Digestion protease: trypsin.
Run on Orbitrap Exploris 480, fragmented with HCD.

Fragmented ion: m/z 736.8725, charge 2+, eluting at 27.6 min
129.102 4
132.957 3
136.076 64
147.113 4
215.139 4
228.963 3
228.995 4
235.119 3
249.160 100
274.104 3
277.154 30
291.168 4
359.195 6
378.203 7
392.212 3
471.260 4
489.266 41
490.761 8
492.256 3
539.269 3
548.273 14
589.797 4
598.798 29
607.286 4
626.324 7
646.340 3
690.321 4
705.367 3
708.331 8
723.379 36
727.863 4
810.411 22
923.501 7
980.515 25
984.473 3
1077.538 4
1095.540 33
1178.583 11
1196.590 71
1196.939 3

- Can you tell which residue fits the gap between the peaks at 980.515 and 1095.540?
  Spacing 115.025 -> asparagine (N) with deamidation, residue mass 115.027.

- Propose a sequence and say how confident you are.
  YLTN[Deamidated]GLSPHPTGSK (confidence 99%)

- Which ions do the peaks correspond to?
  y1-H2O	129.10
immonium Y	136.08
y1	147.11
int(LT)	215.14
int(PH)	235.12
a2	249.16
int(TN[Deamidated]G)	274.10
b2	277.15
y3	291.17
b3	378.20
y4	392.21
y5-H2O	471.26
y5	489.27
y10++	490.76
y11-H2O++	539.27
y11++	548.27
y12-H2O++	589.80
y12++	598.80
y6	626.32
y13-H2O++	646.34
y7-H2O	705.37
y7	723.38
p-H2O++	727.86
y8	810.41
y9	923.50
y10	980.52
b9	984.47
y11-H2O	1077.54
y11	1095.54
y12-H2O	1178.58
y12	1196.59

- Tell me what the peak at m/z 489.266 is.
  mz=489.266; ion=y5; description=the last 5 residues (PTGSK), charge 1+